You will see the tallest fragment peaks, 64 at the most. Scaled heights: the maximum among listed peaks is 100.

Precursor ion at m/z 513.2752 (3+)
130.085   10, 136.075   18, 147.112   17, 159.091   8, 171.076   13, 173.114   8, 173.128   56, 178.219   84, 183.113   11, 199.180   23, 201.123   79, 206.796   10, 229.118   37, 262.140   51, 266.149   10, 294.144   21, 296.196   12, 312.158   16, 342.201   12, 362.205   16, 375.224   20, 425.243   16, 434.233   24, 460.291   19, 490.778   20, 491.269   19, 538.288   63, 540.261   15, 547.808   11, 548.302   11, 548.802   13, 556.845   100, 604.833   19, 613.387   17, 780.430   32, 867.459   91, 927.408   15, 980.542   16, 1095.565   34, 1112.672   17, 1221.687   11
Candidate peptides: {"ESILDLSK(gg)YIDK": "confident, 99%"}
PTMs: a diglycine remnant of ubiquitin on K8
Precursor mass error: +0.2 ppm
Explained intensity: 60%
Protein: U6 snRNA-associated Sm-like protein LSm7 (LSM7, Q9UK45)
Residues: 10-21
Taxon: Homo sapiens
Annotation:
m/z 130.09: y1-NH3
m/z 136.08: Imm-Y
m/z 147.11: y1
m/z 173.13: int SI-CO
m/z 183.11: int SI-H2O
m/z 201.12: int SI
m/z 229.12: int LD
m/z 262.14: y2
m/z 312.16: b3-H2O
m/z 342.20: int ILD
m/z 375.22: y3
m/z 425.24: b4-H2O
m/z 434.23: y6++
m/z 490.78: y7++
m/z 538.29: y4
m/z 540.26: b5-H2O
m/z 604.83: y9++
m/z 780.43: y5
m/z 867.46: y6
m/z 980.54: y7
m/z 1095.57: y8

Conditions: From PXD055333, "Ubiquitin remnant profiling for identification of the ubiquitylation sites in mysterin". Sample from Homo sapiens. Experimental condition: strain: HEK293T; material: cells; genotype: mysterin RZ finger mutant (H4509A) overexpression; extract: K-ε-GG ubiquitin remnant peptide enrichment. Digestion protease: trypsin. Instrument and fragmentation method: Orbitrap Fusion Lumos, HCD.